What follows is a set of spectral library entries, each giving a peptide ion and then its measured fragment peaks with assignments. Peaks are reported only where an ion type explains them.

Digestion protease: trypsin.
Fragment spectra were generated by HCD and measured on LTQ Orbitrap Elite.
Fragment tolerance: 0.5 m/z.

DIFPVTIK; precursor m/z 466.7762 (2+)
120.14	283 Imm-F
147.16	48 y1
201.19	1000 a2
229.14	202 b2
260.27	31 y2
279.29	98 y5²⁺
352.90	103 y6²⁺
361.25	137 y3
362.18	24 y3 13C
445.26	50 a4
460.35	46 y4
540.41	35 y5-NH3
557.43	445 y5
558.36	139 y5 13C
686.46	42 y6-H2O
704.53	496 y6
705.49	179 y6 13C
ID confidence: 99%

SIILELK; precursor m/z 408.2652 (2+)
129.15	168 y1-H2O
147.11	144 y1
173.13	1000 a2
201.15	167 b2
242.19	33 y2-H2O
260.20	231 y2
314.27	42 b3
371.30	120 y3-H2O
389.34	119 y3
502.35	221 y4
503.33	45 y4 13C
556.39	25 b5
615.47	463 y5
616.42	97 y5 13C
651.50	27 b6-H2O
ID confidence: 99%

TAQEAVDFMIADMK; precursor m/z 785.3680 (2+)
145.04	569 a2
147.08	236 y1
173.12	544 b2
278.16	610 y2
284.14	149 b3-NH3
301.19	472 b3
393.22	299 y3
430.18	261 b4
464.24	629 y4
465.24	203 y4 13C
483.19	147 b5-H2O
501.31	262 b5
577.35	370 y5
708.36	507 y6
709.37	250 y6 13C
855.46	361 y7
856.53	238 y7 13C
970.50	1000 y8
971.50	527 y8 13C
993.56	158 b9
1069.58	708 y9
1070.57	472 y9 13C
1140.63	748 y10
1141.59	521 y10 13C
1269.74	462 y11
1270.70	350 y11 13C
ID confidence: 99%

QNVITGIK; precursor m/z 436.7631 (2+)
101.06	148 a1
129.10	433 y1-H2O
147.08	667 y1
215.18	96 a2
225.11	162 b2-H2O
226.12	221 b2-NH3
243.09	134 b2
260.22	144 y2
317.26	372 y3
324.19	131 b3-H2O
325.13	273 b3-NH3
418.27	976 y4
427.74	1000 parent-H2O²⁺
531.35	690 y5
532.33	165 y5 13C
539.29	73 b5-NH3
595.35	255 b6-H2O
630.45	289 y6
631.36	102 y6 13C
708.50	70 b7-H2O
744.47	118 y7
ID confidence: 99%